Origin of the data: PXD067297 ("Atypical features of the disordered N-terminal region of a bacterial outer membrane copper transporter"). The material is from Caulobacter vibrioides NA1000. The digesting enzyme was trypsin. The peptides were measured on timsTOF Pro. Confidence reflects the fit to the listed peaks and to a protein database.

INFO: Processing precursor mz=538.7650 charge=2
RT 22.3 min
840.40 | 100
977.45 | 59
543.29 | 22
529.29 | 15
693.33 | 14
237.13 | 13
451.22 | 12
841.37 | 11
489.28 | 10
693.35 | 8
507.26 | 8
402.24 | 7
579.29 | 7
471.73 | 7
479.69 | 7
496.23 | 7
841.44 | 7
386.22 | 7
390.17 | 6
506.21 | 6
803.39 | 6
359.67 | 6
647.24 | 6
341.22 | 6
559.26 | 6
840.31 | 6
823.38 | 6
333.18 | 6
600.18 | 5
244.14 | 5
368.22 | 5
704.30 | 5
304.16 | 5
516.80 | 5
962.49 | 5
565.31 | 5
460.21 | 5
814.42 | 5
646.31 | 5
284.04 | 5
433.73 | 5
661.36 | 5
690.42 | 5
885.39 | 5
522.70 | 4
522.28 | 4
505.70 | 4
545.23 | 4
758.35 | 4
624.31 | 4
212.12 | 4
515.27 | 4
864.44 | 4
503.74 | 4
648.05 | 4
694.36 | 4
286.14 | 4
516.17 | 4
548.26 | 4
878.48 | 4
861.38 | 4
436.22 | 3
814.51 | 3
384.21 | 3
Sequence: VHFNQFER (near certain)
Backbone bonds with an ion: 6 of 7; Protein's organism: Caulobacter vibrioides; Measured neutral mass: 1075.515 Da
Ions assigned:
ion	m/z
y6	840.40
y7	977.45
y5	693.33
b2	237.13
y3	451.22
y4	579.29
int FNQ	390.17
y6-NH3	823.38
y2	304.16
b7-NH3	885.39
b3	384.21